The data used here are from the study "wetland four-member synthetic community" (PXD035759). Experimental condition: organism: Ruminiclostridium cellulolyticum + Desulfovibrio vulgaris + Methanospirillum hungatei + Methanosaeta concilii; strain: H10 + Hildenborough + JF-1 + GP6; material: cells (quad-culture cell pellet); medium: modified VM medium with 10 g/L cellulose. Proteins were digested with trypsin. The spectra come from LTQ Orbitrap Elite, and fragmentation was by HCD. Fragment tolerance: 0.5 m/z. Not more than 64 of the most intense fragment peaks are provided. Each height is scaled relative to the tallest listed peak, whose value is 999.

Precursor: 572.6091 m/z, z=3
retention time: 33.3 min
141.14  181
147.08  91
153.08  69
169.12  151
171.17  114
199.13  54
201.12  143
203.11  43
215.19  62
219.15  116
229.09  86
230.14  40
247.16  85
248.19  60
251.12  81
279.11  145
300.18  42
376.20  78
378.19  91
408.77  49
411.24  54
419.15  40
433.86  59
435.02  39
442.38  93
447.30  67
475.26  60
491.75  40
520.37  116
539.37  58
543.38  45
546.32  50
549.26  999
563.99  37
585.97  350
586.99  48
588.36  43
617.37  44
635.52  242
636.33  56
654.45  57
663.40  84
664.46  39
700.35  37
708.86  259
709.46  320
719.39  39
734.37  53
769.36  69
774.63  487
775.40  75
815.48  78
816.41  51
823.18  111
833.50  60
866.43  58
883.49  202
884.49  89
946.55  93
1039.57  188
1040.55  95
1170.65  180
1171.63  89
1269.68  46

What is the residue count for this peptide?
Residues: 15.

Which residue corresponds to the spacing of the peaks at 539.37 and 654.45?
Gap of 115.08 observed, consistent with residue mass 115.03 for aspartate (D).

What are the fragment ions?
y1	147.08
y3	411.24
y4	539.37
y5	654.45
y6	769.36
y7	883.49
y7^2	442.38
y8^2	491.75
y9	1039.57
y9^2	520.37
y10	1170.65
y10^2	585.97
y11	1269.68
y11^2	635.52
y12^2	708.86
y13^2	774.63
y14^2	823.18
y14^3	549.26
b2	169.12
b3	300.18
b4	447.30
b5	546.32
b7	734.37
b8	833.50
y7-17	866.43
b8-18	815.48
a2	141.14
b8-18 isotope	816.41
y7 isotope	884.49
y9 isotope	1040.55
y10 isotope	1171.63

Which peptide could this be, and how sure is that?
APMFVMGVNDDKYTK (99%)

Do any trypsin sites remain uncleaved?
1 missed, following K12.

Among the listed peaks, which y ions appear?
y1, y3, y4, y5, y6, y7, y8, y9, y10, y11, y12, y13 and y14.

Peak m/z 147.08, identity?
m/z 147.08 is assigned as y1, that is, the last residue (K), charge 1+.

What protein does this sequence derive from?
Glyceraldehyde-3-phosphate dehydrogenase (Ccel_2275, B8I4V8, Ruminiclostridium cellulolyticum), residues 127 to 141.